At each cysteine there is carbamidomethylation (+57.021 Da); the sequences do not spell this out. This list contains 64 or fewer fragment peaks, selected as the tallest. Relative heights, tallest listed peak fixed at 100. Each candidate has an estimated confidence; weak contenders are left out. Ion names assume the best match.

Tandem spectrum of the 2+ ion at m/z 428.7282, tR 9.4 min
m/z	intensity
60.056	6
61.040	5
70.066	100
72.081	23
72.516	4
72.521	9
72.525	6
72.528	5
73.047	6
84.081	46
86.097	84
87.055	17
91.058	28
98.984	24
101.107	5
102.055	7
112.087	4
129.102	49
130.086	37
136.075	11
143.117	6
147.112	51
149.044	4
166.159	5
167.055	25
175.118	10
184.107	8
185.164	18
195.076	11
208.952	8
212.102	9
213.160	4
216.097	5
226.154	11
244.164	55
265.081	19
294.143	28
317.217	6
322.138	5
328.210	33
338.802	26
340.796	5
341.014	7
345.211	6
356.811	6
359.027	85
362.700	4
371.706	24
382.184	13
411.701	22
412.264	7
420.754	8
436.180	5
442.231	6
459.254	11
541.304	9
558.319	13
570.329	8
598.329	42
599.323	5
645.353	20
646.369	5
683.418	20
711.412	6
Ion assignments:
- 147.112: y1 +K
- 244.164: y2 +P
- 345.211: y3 +T
- 459.254: y4 +N
- 558.319: y5 +V
- 645.353: y6 +S
- 371.706: y7++ +P
- 212.102: b2 +NP
- 129.102: y1-H2O
- 130.086: y1-NH3
- 226.154: y2-H2O
- 442.231: y4-NH3
- 362.700: y7-H2O++
- 195.076: b2-NH3
- 87.055: a1
- 184.107: a2
- 70.066: P immonium
- 72.081: V immonium
- 84.081: K-NH3 immonium
- 101.107: K immonium
Candidate peptides: {"NPSVNTPK": "99%"}
Elemental formula: C36H61N11O13
Calculated mass: 855.4450 Da
Precursor error: -3.7 ppm
Intensity explained: 44%
Bonds covered: 7 of 7
Species: Nitrospira moscoviensis
Precursor neutral mass: 855.442 Da
Order not fixed by the main ion series: none

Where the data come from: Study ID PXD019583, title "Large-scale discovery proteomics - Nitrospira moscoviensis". The sample analysed here came from Nitrospira moscoviensis. Sample details: run type: fraction series; strain: M-1; genome: NZ_CP011801.1; material: cells; medium: NOB mineral salts medium with nitrite; setting: membrane bioreactor, steady state; extract: soluble protein fraction, high pH reversed-phase fractionated; fraction: high pH fraction 8. Proteolysis: trypsin. MS instrument: Q Exactive.